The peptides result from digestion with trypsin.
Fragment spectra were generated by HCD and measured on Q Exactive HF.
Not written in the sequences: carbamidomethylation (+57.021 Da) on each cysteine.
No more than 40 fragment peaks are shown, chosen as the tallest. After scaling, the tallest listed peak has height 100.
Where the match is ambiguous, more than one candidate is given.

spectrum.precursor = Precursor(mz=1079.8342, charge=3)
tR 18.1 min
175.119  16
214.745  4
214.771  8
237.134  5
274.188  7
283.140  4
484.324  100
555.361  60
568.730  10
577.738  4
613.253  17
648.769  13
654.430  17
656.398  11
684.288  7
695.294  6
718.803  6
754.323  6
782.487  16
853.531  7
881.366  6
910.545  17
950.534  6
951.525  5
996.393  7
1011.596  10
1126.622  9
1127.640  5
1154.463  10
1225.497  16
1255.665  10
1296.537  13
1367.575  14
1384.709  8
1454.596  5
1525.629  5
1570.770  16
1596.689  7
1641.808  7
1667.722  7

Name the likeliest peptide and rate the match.
HVAEEEGEDSAAAASAAAGEEEDTGAQVAPIVR
Conf.: 99%
Alternatives: -

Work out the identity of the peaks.
y1 = 175.12 | y2 = 274.19 | y4 = 484.32 | y5 = 555.36 | y6 = 654.43 | y7 = 782.49 | y8 = 853.53 | y9 = 910.55 | y10 = 1011.60 | y11 = 1126.62 | y12 = 1255.67 | y13 = 1384.71 | y15 = 1570.77 | y16 = 1641.81 | b2 = 237.13 | b6 = 695.29 | b8 = 881.37 | b9 = 996.39 | b11 = 1154.46 | b11^2+ = 577.74 | b12 = 1225.50 | b12^2+ = 613.25 | b13 = 1296.54 | b13^2+ = 648.77 | b14 = 1367.58 | b14^2+ = 684.29 | b15 = 1454.60 | b16 = 1525.63 | b17 = 1596.69 | b18 = 1667.72 | b11-18^2+ = 568.73 | b15-18^2+ = 718.80 | b16-18^2+ = 754.32

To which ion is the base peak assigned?
Ion: y4. m/z: 484.324. Corresponds to the last 4 residues (PIVR), charge 1+.

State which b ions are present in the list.
b2, b6, b8, b9, b11, b12, b13, b14, b15, b16, b17 and b18.

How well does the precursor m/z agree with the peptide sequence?
Theoretical m/z = 1079.8308, thus error = +3.2 ppm.

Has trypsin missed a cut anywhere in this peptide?
No site was missed.